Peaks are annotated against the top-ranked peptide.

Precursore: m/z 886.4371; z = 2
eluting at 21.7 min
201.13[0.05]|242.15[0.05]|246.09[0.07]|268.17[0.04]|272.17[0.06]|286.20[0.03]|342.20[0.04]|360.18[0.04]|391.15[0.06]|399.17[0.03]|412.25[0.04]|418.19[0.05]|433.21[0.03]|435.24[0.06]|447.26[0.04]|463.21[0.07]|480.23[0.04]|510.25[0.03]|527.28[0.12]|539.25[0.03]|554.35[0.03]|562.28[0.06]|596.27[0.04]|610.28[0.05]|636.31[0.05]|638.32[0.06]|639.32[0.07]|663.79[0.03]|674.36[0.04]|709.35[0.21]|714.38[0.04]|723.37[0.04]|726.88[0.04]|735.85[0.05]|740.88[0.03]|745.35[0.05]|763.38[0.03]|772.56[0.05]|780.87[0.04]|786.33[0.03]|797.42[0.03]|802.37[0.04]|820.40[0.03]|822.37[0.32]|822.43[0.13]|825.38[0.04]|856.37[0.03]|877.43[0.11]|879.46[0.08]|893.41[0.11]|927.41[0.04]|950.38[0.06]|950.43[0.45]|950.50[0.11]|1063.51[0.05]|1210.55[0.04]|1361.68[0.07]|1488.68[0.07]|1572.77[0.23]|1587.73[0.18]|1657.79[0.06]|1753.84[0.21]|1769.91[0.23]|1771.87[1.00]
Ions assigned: [(272.17, "y2 +PR"), (435.24, "y3 +Y"), (636.31, "y5 +NS"), (822.37, "y7 +GE"), (893.41, "y8 +A"), (950.43, "y9 +G"), (1063.51, "y10 +L"), (1488.68, "y13 +YDF"), (1587.73, "y14 +V"), (447.26, "b4"), (562.28, "b5 +D"), (709.35, "b6 +F"), (822.43, "b7 +L"), (879.46, "b8 +G"), (950.50, "b9 +A"), (877.43, "precursor-H2O^2"), (1771.87, "precursor"), (433.21, "int DFLG"), (539.25, "int YDFL")]
Candidate sequences:
1) IAVYDFLGAGENSYPR (prob. 0.99)
Elemental formula: C81H118N20O25
Precursor mass error: +1.1 ppm
Backbone bonds with an ion: 11 of 15
Protein match: Cof-like hydrolase (Amuc_1549, B2ULI3)
Position in protein: 149-164
Order not shown by the fragments: I1-A2, G10-E11, N12-S13, P15-R16

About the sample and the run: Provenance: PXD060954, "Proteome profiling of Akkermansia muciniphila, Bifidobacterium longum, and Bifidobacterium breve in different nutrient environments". Sample from Akkermansia muciniphila ATCC BAA-835. Conditions of this sample: strain: ATCC BAA-835; treatment: monoculture; medium: BHI base medium; material: cell pellet; time: 24 h. Enzyme: trypsin. Run on timsTOF Pro.